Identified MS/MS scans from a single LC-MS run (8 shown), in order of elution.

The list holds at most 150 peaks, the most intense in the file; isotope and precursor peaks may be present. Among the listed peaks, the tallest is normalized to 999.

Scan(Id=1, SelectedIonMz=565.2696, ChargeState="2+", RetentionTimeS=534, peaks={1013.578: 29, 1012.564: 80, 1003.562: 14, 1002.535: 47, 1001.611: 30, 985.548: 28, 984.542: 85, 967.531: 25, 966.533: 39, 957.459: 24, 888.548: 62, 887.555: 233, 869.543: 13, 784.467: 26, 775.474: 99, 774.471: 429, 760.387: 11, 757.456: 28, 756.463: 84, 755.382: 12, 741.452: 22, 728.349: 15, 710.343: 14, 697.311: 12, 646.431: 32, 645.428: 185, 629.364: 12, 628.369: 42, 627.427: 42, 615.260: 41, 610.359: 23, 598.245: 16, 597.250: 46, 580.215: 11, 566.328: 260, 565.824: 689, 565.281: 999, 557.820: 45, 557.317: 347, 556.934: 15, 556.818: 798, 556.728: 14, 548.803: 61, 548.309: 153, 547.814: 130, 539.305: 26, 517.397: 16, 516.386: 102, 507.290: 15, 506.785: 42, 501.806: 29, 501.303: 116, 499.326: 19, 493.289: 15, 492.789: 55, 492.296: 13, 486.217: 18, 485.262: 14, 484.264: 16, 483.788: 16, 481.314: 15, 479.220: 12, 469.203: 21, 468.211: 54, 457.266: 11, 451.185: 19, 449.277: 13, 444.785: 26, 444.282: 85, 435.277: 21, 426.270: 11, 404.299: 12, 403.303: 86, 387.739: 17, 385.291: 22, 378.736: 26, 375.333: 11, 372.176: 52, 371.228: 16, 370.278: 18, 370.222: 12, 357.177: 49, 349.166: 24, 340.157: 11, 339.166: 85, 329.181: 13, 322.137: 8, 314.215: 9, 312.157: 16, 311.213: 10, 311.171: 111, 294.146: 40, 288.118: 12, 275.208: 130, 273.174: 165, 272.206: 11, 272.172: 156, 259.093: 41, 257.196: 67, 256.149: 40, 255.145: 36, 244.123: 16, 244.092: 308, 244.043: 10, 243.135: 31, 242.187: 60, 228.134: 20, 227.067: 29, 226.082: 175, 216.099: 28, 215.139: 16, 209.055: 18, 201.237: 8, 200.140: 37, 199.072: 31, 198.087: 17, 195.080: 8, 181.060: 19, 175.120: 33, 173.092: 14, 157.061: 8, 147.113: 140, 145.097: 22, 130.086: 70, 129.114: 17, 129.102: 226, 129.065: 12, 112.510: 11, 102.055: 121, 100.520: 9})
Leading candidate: TADSGYMTRK
Confidence: 0.90
Modified residues: none
Precursor error: +1.1 ppm
Peak labels: 129.10 y1-H2O; 147.11 y1; 130.09 y1-NH3; 957.46 y8; 145.10 a2; 129.11 imm(R); 173.09 b2; 479.22 y8^2; 755.38 y6; 288.12 b3
Likely interfering peptide: ENIEELKKK/2 at m/z 565.82, with 244.09 b2; 275.21 y2; 357.18 b3; 403.30 y3; 486.22 b4; 516.39 y4; 615.26 b5; 645.43 y5; 728.35 b6; 774.47 y6; 887.56 y7

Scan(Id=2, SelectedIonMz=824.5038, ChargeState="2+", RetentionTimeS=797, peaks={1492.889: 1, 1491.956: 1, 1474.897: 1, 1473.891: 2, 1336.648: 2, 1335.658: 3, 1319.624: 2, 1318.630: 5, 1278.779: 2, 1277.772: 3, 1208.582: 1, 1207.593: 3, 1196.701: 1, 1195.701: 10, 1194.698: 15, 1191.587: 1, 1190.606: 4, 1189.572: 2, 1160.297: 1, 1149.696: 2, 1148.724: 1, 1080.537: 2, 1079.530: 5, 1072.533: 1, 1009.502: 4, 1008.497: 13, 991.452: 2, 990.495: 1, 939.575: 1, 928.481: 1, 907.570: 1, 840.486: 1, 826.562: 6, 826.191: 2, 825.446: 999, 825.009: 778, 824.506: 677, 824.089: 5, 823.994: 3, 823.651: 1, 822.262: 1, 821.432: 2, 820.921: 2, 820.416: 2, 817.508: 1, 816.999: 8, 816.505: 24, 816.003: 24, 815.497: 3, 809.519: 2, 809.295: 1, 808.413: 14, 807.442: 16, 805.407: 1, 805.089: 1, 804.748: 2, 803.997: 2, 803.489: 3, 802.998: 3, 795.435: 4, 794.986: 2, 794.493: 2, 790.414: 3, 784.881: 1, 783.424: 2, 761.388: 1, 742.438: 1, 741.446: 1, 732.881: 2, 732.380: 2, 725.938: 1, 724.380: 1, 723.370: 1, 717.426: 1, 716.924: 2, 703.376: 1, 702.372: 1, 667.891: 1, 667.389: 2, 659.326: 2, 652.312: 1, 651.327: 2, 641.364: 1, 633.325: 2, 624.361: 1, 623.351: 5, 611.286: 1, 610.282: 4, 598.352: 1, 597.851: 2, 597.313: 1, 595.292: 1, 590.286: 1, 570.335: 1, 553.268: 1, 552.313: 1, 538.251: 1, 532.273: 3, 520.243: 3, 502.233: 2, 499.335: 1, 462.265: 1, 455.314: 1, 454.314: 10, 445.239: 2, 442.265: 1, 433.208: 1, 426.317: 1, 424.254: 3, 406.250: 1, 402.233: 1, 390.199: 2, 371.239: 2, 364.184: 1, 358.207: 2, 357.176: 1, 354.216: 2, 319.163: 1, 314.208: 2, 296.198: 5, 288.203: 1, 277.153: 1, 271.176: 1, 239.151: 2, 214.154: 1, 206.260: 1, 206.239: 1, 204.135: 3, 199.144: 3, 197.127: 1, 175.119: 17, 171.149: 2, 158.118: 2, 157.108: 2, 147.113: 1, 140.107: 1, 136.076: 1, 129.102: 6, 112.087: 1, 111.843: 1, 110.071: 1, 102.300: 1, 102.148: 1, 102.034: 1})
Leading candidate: VVVRPASVVAGNKPVR
Confidence: 0.90
Modified residues: none
Precursor error: -0.8 ppm
Peak labels: 825.01 prec^2 iso1; 824.51 prec^2; 175.12 y1; 1194.70 y12; 1195.70 y12 iso1; 454.31 b4; 815.50 prec-H2O^2; 1277.77 b13; 199.14 b2; 371.24 y3; 1278.78 b13 iso1; 1473.89 b15; 171.15 a2; 667.39 y13-NH3^2; 157.11 y1-H2O; 597.85 y12^2; 716.92 y14-NH3^2; 354.22 y3-NH3; 499.34 y4; 455.31 b4 iso1; 1196.70 y12 iso2; 1474.90 b15 iso1; 939.58 y9; 717.43 y14-NH3^2 iso1; 112.09 imm(R-NH3); 907.57 b9; 598.35 y12^2 iso1; 426.32 a4; 667.89 y13-NH3^2 iso1

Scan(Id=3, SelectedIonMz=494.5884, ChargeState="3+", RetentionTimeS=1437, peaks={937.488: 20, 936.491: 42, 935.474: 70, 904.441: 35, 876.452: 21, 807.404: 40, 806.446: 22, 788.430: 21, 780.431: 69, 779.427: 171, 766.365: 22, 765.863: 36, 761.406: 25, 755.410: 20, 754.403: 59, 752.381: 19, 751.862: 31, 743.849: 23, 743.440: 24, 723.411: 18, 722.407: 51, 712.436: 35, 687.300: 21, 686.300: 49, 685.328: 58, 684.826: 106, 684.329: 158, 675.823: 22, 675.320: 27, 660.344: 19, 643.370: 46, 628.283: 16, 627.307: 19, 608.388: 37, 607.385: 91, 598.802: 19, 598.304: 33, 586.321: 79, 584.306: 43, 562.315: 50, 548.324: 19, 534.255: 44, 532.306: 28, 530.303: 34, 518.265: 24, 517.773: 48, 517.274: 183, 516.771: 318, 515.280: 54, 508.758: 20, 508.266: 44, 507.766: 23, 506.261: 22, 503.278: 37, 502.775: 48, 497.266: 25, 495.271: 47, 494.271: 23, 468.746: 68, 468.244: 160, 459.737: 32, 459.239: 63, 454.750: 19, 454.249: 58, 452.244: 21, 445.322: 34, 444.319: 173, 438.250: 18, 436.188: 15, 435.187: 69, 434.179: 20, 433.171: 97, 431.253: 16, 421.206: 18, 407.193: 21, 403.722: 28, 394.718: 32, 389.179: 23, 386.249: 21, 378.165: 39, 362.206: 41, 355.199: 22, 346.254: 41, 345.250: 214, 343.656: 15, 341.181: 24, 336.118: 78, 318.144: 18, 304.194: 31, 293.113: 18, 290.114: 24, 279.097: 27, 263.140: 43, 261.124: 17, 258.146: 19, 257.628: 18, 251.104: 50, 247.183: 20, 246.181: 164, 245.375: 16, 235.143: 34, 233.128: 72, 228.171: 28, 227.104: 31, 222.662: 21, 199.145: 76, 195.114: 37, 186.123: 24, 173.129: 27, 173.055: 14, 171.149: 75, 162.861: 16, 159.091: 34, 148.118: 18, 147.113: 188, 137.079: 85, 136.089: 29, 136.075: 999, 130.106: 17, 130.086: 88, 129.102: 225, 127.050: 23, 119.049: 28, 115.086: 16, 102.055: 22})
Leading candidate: DGWGRNPLGPDVAK
Confidence: 0.90
Modified residues: none
Precursor error: +0.7 ppm
Peak labels: 129.10 y1-H2O; 147.11 y1; 779.43 y8-NH3; 130.09 y1-NH3; 586.32 y6; 780.43 y8-NH3 iso1; 562.32 y11^2; 686.30 b6; 159.09 imm(W); 687.30 b6 iso1; 130.11 y1-H2O iso1; 343.66 b6^2; 173.06 b2
Likely interfering peptide: KGSLEKYEPYGDYVVVK/4 at m/z 494.26, with 186.12 b2; 246.18 y2; 345.25 y3; 444.32 y4; 515.28 b5; 607.39 y5; 722.41 y6; 806.45 b7

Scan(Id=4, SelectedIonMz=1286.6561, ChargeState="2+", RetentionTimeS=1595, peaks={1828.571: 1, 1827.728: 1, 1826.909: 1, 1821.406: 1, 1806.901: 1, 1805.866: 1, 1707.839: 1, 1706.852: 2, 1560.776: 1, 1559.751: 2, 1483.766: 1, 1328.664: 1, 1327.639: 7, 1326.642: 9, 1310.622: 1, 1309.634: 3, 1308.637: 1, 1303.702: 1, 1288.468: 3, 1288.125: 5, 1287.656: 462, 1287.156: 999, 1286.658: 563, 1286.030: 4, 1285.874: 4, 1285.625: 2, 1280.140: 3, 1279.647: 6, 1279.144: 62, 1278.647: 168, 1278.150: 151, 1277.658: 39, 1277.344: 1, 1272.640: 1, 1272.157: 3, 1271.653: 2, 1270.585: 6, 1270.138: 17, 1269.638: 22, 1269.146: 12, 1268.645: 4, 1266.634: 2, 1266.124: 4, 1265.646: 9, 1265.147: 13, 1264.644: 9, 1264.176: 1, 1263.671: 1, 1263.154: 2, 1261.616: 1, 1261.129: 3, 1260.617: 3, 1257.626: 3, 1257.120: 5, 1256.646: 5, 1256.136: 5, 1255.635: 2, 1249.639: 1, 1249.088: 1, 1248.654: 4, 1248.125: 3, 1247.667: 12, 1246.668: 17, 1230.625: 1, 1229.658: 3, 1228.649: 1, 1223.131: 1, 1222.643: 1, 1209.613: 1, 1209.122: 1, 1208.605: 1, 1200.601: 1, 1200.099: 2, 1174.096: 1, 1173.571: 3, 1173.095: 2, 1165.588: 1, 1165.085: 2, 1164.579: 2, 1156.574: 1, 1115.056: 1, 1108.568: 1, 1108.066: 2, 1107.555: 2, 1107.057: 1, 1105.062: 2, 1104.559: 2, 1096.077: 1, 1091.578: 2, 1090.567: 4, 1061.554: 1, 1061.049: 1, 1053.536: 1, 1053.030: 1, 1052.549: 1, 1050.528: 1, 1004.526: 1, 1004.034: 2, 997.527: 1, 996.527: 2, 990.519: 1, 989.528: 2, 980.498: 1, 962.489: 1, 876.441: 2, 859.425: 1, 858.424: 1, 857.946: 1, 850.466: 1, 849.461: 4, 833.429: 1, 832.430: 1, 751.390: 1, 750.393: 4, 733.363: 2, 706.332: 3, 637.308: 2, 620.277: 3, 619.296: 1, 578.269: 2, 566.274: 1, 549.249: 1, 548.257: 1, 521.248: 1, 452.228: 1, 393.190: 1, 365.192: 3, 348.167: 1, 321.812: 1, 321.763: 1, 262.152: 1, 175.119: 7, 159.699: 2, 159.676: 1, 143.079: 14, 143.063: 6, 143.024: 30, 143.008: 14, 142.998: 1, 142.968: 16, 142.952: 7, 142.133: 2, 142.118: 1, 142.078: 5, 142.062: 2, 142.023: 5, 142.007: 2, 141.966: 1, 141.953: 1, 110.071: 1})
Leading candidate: QVHSNAIVFGGTDRTLGIGAGQMSR
Confidence: 0.99
Modified residues: none
Precursor error: +0.0 ppm
Peak labels: 1287.16 prec^2 iso1; 1286.66 prec^2; 1287.66 prec^2 iso2; 1278.65 prec-NH3^2 iso1; 1278.15 prec-NH3^2; 1279.14 prec-NH3^2 iso2; 1277.66 prec-H2O^2; 1246.67 y12; 1247.67 y12 iso1; 1326.64 b13; 175.12 y1; 1327.64 b13 iso1; 1279.65 prec-NH3^2 iso3; 1090.57 y11; 750.39 b7; 849.46 b8; 706.33 y7; 365.19 b3; 1309.63 b13-NH3; 1229.66 y12-NH3; 620.28 b6-NH3; 733.36 b7-NH3; 1165.09 y23-NH3^2 iso1; 637.31 b6; 989.53 y10; 996.53 b9; 1173.10 y23^2; 1164.58 y23-NH3^2; 876.44 y9; 1105.06 y22^2 iso1; 1104.56 y22^2; 1706.85 y17-NH3; 578.27 y5; 1004.03 y20^2; 1559.75 y16-NH3; 1091.58 y11 iso1; 1061.55 y21^2 iso1; 832.43 b8-NH3; 997.53 b9 iso1; 1228.65 y12-H2O; 110.07 imm(H); 859.43 y9-NH3; 1061.05 y21^2; 858.42 y9-H2O; 1308.64 b13-H2O; 850.47 b8 iso1; 1165.59 y23-NH3^2 iso2; 1222.64 y24^2; 751.39 b7 iso1; 1052.55 y21-NH3^2; 262.15 y2; 548.26 b5-H2O; 393.19 y3; 619.30 b6-H2O; 521.25 y4; 452.23 b4; 566.27 b5; 348.17 b3-NH3; 962.49 b19^2; 549.25 b5-NH3; 833.43 b8-NH3 iso1

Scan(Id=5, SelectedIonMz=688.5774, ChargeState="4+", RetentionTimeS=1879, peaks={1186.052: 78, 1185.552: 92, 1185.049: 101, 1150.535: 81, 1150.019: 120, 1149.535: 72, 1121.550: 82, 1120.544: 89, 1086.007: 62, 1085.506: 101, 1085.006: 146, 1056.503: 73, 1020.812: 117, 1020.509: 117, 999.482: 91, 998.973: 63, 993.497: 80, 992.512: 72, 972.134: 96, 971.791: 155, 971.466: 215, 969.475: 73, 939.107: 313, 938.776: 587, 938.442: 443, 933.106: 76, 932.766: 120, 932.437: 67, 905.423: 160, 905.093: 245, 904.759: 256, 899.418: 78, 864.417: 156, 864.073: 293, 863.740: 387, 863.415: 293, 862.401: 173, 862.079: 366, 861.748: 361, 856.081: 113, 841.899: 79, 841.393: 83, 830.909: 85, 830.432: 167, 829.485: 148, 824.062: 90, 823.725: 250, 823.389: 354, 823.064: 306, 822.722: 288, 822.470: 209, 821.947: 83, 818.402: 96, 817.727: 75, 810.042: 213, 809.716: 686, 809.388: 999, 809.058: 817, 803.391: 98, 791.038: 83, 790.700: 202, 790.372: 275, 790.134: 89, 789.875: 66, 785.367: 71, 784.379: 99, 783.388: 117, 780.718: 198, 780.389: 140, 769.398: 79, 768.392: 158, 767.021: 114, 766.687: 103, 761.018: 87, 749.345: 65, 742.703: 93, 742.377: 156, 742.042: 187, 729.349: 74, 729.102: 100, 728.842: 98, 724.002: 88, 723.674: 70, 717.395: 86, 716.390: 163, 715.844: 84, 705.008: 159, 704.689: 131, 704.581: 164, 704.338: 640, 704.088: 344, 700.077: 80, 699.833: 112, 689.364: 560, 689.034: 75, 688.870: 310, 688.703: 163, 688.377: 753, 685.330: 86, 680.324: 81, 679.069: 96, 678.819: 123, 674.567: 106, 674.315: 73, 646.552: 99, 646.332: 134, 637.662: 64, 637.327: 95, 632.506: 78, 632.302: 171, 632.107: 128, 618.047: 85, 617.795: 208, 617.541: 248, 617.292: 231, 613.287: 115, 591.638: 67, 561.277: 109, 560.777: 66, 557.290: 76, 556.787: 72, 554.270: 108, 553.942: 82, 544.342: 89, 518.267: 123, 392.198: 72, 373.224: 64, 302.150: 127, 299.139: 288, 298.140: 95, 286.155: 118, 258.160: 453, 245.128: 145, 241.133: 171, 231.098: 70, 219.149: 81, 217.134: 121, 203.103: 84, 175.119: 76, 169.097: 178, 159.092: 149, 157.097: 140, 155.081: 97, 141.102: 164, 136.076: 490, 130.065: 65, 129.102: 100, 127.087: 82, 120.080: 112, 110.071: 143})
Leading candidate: WVPAEGDTTINHAGWFWHQGQASR
Confidence: 0.99
Modified residues: none
Precursor error: +2.4 ppm
Peak labels: 258.16 a2; 823.06 y22^3 iso1; 822.72 y22^3; 790.37 y21^3; 617.54 y22^4 iso1; 617.29 y22^4; 617.80 y22^4 iso2; 790.70 y21^3 iso1; 159.09 imm(W); 1085.01 y19^2; 245.13 y2-NH3; 110.07 imm(H); 646.33 y6; 518.27 y5; 286.16 b2; 783.39 y7; 767.02 y20^3 iso1; 120.08 imm(F); 766.69 y20^3; 1185.05 y21^2; 1085.51 y19^2 iso1; 784.38 y13^2; 298.14 int(PAE); 1185.55 y21^2 iso1; 999.48 y17^2 iso1; 724.00 y19^3 iso1; 618.05 y22^4 iso3; 715.84 y12^2; 841.39 y14^2; 791.04 y21^3 iso2; 680.32 y11^2; 841.90 y14^2 iso1; 1186.05 y21^2 iso2; 175.12 y1; 1056.50 y18^2; 969.48 y8; 392.20 y7^2; 1149.54 y20^2; 723.67 y19^3; 998.97 y17^2; 1086.01 y19^2 iso2

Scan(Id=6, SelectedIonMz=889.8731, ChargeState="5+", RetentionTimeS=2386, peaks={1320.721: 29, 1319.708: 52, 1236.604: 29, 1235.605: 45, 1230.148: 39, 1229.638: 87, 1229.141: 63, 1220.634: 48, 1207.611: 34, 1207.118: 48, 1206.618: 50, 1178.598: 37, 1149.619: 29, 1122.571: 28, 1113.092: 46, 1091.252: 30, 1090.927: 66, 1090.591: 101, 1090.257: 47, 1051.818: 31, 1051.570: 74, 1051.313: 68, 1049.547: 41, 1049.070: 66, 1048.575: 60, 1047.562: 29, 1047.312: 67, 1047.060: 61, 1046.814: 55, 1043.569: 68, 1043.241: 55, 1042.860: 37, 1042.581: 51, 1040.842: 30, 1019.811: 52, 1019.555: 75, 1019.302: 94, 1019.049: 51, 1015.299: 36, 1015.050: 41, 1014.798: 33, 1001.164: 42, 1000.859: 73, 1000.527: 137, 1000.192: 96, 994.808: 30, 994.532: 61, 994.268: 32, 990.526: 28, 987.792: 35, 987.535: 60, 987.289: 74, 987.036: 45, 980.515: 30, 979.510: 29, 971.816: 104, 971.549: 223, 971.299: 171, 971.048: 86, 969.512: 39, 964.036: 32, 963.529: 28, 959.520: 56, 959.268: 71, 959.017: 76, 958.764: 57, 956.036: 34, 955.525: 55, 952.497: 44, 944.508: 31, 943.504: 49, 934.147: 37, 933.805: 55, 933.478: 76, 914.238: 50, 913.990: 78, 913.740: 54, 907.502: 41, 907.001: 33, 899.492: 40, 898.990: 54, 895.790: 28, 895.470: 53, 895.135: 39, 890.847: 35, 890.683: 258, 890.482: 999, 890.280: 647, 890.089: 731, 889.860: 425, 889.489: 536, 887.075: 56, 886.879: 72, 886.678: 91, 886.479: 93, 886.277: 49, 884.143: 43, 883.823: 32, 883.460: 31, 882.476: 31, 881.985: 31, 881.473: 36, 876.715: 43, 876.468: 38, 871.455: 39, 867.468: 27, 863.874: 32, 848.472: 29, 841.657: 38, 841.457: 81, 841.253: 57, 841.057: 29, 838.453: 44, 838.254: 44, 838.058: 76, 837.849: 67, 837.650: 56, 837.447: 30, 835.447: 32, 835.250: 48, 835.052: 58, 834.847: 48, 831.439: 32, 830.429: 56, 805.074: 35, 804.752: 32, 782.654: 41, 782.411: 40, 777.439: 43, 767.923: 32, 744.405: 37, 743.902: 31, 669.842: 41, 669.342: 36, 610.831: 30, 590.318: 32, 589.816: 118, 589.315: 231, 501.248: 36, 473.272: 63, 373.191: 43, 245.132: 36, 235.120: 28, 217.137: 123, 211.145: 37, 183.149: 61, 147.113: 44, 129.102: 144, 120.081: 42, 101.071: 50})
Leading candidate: MIQQIDHIGIAVKSLDATVPYYRDALGLGEPHIEEVPTQK
Confidence: 0.90
Modified residues: none
Precursor error: +4.3 ppm
Peak labels: 589.32 y10^2; 129.10 y1-H2O; 1000.53 y27^3 iso1; 217.14 a2; 589.82 y10^2 iso1; 1090.59 b30^3 iso1; 1000.19 y27^3; 886.48 prec-NH3^5; 886.68 prec-NH3^5 iso1; 1229.64 b22^2 iso1; 933.48 y25^3; 959.02 b18-H2O^2; 1000.86 y27^3 iso2; 886.88 prec-NH3^5 iso2; 1090.93 b30^3 iso2; 1229.14 b22^2; 473.27 y4; 887.08 prec-NH3^5 iso3; 959.52 b18-H2O^2 iso1; 830.43 y7; 933.81 y25^3 iso1; 895.47 y24^3 iso1; 1319.71 b12; 101.07 imm(Q); 1206.62 y21^2; 943.50 y8; 886.28 prec-H2O^5; 1220.63 b11; 1207.12 y21^2 iso1; 1090.26 b30^3; 147.11 y1; 373.19 b3; 895.14 y24^3; 871.46 y23^3; 1230.15 b22^2 iso2; 934.15 y25^3 iso2; 1042.86 y28^3; 245.13 b2; 501.25 b4; 1207.61 y21^2 iso2; 767.92 b14^2; 804.75 y21^3; 590.32 y10^2 iso2; 831.44 y7 iso1; 944.51 y8 iso1; 1091.25 b30^3 iso3; 610.83 b11^2; 980.52 b8 iso1; 1320.72 b12 iso1; 979.51 b8; 1149.62 b10; 1122.57 b31^3; 990.53 b27^3

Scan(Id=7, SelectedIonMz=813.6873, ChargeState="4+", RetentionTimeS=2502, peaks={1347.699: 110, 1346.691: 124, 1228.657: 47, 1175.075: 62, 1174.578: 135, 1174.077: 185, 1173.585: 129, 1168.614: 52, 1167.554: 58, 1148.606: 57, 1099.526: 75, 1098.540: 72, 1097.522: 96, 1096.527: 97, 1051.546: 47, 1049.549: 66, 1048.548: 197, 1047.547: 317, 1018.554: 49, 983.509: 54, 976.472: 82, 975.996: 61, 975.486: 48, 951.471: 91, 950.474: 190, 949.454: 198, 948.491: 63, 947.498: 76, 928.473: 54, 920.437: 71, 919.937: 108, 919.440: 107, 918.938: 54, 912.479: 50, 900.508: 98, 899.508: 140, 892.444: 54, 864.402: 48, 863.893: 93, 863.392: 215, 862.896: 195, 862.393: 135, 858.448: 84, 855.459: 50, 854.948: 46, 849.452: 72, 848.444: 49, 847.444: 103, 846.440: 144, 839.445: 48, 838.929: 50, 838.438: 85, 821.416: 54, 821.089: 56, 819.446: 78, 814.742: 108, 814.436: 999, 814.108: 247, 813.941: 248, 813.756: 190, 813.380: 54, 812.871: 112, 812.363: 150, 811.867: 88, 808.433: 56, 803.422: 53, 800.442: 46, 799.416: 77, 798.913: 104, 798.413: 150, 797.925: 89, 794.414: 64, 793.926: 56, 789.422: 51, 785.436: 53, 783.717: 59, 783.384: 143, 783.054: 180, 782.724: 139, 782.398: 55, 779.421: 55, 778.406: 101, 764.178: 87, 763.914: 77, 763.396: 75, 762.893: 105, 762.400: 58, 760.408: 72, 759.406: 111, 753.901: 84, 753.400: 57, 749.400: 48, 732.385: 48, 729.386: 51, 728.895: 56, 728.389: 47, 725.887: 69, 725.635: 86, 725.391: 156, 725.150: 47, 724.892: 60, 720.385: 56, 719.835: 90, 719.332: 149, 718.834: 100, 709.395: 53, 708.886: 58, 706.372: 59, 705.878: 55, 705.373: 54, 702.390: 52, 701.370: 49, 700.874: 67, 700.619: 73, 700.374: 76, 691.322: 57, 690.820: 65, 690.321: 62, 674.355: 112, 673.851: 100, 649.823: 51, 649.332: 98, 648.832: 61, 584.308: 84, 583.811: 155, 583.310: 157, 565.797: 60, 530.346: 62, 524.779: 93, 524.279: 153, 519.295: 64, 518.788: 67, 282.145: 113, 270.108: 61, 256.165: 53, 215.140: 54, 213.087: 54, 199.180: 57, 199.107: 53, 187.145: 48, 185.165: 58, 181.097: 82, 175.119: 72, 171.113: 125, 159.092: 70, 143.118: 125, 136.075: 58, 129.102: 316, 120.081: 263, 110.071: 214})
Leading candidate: AVGSLETAYKPFLASSALVPTTPTAFQNELK
Confidence: 0.90
Modified residues: none
Precursor error: +2.3 ppm
Peak labels: 1047.55 y9; 129.10 y1-H2O; 120.08 imm(F); 1048.55 y9 iso1; 524.28 y9^2; 143.12 a2; 171.11 b2; 1346.69 y12; 674.36 y12^2 iso1; 759.41 b15-H2O^2; 1347.70 y12 iso1; 778.41 y6; 673.85 y12^2; 524.78 y9^2 iso1; 838.44 b17-H2O^2; 849.45 y7; 1049.55 y9 iso2; 724.89 b14^2; 565.80 y10-H2O^2; 136.08 imm(Y); 1148.61 y10; 892.44 b9; 803.42 b16-NH3^2; 729.39 b8; 838.93 b17-NH3^2; 1228.66 b25-H2O^2

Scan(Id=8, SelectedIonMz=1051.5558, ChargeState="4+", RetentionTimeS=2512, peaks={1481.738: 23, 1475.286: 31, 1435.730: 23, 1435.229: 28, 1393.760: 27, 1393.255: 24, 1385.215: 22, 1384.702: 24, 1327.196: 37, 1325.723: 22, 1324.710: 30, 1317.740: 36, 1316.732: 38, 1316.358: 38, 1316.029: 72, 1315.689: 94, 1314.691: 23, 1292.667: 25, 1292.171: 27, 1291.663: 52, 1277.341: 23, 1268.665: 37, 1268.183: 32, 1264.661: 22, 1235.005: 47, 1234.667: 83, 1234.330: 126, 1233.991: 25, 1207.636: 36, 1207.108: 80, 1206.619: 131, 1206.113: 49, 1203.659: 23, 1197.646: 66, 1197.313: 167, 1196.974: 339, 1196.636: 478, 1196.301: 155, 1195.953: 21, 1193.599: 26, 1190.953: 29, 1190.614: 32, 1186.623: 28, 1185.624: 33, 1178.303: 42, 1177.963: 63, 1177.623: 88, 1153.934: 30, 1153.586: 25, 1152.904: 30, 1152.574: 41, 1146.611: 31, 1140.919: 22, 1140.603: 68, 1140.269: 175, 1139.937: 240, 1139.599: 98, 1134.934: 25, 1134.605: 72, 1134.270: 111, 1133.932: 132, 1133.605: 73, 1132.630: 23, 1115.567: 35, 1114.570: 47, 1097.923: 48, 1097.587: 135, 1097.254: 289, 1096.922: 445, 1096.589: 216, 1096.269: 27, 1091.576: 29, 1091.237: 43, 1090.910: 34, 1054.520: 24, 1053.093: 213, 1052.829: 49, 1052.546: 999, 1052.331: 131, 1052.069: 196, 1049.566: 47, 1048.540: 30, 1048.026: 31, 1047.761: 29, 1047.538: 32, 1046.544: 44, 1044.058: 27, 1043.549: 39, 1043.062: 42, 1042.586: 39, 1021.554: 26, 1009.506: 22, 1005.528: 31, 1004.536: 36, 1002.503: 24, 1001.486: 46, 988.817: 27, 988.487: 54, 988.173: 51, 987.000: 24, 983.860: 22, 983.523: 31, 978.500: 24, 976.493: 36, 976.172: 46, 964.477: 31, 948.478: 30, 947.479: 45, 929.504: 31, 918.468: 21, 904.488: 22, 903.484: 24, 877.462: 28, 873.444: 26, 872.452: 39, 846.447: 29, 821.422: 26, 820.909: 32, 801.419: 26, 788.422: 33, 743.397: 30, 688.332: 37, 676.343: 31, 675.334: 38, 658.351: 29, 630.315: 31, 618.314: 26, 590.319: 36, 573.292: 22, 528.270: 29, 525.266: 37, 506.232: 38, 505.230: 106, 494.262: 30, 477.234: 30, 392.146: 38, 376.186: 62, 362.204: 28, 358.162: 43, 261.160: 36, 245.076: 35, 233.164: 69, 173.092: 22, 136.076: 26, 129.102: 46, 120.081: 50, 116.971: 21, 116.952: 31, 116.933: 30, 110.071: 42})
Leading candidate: LFDELGIEPEIYHLNEAHGLAAAFHVLAKTGSVEEVRK
Confidence: 0.90
Modified residues: none
Precursor error: +3.3 ppm
Peak labels: 505.23 b4; 1315.69 y25-NH3^2; 233.16 a2; 376.19 b3; 120.08 imm(F); 129.10 y1-H2O; 110.07 imm(H); 506.23 b4 iso1; 675.33 b6; 1316.73 y12; 1004.54 y9; 261.16 b2; 1317.74 y12 iso1; 590.32 a5; 788.42 b7; 676.34 b6 iso1; 494.26 y9-NH3^2; 477.23 a4; 1435.23 b26-H2O^2; 136.08 imm(Y); 618.31 b5; 903.48 y8; 1203.66 y11; 1435.73 b26-H2O^2 iso1; 1132.63 y10; 904.49 y8 iso1; 1195.95 y33^3
Likely interfering peptide: TALTDAGLPDIGEHLVGQTAFVTGASDVAGAAK/3 at m/z 1051.87, with 173.09 b2; 573.29 b6; 743.40 b8; 947.48 y11; 1046.54 y12

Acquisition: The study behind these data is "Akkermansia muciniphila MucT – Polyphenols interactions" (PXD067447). Sample from Akkermansia muciniphila ATCC BAA-835. Experimental condition: strain: MucT (ATCC BAA-835); material: cells; medium: basal medium; treatment: vehicle control; time: 21 h. The proteins underwent trypsin digestion. Spectra were recorded on Orbitrap Exploris 480 using HCD fragmentation.